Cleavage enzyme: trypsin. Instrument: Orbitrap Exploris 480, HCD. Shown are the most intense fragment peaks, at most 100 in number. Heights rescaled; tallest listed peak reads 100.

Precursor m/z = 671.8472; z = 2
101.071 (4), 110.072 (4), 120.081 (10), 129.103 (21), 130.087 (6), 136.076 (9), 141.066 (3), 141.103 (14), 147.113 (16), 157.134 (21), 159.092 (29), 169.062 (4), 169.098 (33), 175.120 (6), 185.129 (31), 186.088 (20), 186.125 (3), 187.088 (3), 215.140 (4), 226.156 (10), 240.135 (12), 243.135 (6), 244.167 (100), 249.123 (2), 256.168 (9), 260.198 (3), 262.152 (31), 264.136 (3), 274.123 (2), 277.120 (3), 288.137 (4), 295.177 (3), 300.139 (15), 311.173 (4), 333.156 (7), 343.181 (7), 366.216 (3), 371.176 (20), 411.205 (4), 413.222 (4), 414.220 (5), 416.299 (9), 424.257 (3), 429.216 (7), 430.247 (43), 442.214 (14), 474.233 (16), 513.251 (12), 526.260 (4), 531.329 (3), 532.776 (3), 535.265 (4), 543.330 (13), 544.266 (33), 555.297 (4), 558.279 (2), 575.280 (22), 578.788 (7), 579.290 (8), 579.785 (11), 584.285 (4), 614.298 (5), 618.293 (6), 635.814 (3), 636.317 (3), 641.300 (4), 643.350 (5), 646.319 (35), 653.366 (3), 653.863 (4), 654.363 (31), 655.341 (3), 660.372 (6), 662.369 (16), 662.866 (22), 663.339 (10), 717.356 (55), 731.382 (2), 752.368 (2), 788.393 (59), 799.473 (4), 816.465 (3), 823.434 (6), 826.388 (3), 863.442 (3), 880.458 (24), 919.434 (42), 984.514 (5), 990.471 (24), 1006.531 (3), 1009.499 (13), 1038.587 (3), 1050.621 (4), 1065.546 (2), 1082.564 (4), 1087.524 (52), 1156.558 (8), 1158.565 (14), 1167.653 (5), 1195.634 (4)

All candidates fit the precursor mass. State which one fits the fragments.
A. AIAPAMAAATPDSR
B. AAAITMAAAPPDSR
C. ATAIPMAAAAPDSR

Option A. Per candidate, the matched b and y ions number 17 for A, 4 for B and 4 for C.

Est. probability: 0.99
Assigned peaks:
175.120 y1
262.152 y2
474.233 y4
575.280 y5
646.319 y6
717.356 y7
788.393 y8
919.434 y9
990.471 y10
1087.524 y11
544.266 y11 2+
1158.565 y12
579.785 y12 2+
185.129 b2
256.168 b3
424.257 b5
555.297 b6
535.265 y11-H2O 2+
157.134 a2
663.339 parent-NH3 2+
240.135 internal APA
274.123 internal AMA
300.139 internal PAM
371.176 internal APAM
442.214 internal PAMAA
513.251 internal PAMAAA